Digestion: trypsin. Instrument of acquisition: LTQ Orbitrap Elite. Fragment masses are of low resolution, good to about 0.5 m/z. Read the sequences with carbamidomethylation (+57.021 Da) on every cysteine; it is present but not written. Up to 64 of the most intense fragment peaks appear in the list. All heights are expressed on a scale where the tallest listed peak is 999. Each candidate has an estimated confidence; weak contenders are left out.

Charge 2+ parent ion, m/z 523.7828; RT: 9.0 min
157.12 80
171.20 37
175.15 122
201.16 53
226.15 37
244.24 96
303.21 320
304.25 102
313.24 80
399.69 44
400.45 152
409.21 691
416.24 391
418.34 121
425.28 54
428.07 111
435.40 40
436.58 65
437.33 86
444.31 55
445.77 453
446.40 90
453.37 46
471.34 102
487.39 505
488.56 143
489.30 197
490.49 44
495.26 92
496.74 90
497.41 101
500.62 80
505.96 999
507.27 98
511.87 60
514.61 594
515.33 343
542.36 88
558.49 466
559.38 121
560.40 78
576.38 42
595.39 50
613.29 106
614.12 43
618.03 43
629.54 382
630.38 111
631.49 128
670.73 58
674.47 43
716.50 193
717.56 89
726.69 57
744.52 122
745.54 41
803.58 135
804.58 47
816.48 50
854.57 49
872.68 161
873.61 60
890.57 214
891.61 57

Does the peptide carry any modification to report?
No, none to report.

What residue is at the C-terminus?
Arginine, symbol R.

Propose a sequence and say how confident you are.
#1 GVSSSAAALQR: very strong

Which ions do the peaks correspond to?
b2 at 157.12; y1 at 175.15; b3-18 at 226.15; b3 at 244.24; y2 at 303.21; b4-18 at 313.24; y3 at 416.24; b5 at 418.34; y9^2 at 445.77; b6-18 at 471.34; y4 at 487.39; y4 isotope at 488.56; b6 at 489.30; b6 isotope at 490.49; p-18^2 at 514.61; b7-18 at 542.36; y5 at 558.49; y5 isotope at 559.38; b7 at 560.40; y6 at 629.54; y6 isotope at 630.38; b8 at 631.49; y7 at 716.50; y7 isotope at 717.56; b9 at 744.52; b9 isotope at 745.54; y8 at 803.58; y8 isotope at 804.58; b10-18 at 854.57; y9 at 890.57; y9 isotope at 891.61

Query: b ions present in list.
b2, b3, b5, b6, b7, b8 and b9.

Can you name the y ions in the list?
y1, y2, y3, y4, y5, y6, y7, y8 and y9.

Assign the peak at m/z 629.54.
Ion y6 is the peak at m/z 629.54: the last 6 residues (AAALQR), charge 1+.